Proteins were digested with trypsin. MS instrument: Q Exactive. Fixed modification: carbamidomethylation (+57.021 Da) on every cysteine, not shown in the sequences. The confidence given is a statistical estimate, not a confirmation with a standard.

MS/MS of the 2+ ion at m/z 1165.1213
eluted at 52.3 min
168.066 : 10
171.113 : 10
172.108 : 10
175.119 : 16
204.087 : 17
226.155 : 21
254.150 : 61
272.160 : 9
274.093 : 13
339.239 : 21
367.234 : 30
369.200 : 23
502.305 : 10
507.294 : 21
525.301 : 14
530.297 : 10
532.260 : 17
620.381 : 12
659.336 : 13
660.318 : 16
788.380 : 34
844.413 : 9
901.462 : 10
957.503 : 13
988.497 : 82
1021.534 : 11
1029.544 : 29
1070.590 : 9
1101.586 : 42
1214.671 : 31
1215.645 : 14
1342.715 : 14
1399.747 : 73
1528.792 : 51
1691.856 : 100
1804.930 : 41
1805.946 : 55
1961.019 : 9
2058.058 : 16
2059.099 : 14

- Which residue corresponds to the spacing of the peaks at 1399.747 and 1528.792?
  Gap of 129.045 observed, consistent with residue mass 129.043 for glutamate (E).

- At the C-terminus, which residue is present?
  Residue: arginine (R).

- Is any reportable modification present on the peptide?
  The answer is no.

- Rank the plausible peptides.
  GLTPGVIYEGQLISIQQYGHR 99%

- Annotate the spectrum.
  175.12 -> y1, 369.20 -> y3, 532.26 -> y4, 660.32 -> y5, 788.38 -> y6, 901.46 -> y7, 988.50 -> y8, 1101.59 -> y9, 1214.67 -> y10, 1342.72 -> y11, 1399.75 -> y12, 1528.79 -> y13, 1691.86 -> y14, 1804.93 -> y15, 2058.06 -> y18, 1029.54 -> y18(2+), 171.11 -> b2, 272.16 -> b3, 525.30 -> b6, 1961.02 -> b18, 254.15 -> b3-H2O, 507.29 -> b6-H2O, 620.38 -> b7-H2O, 367.23 -> internal-PGVI, 530.30 -> internal-PGVIY, 659.34 -> internal-PGVIYE, 1805.95 -> y15 M+1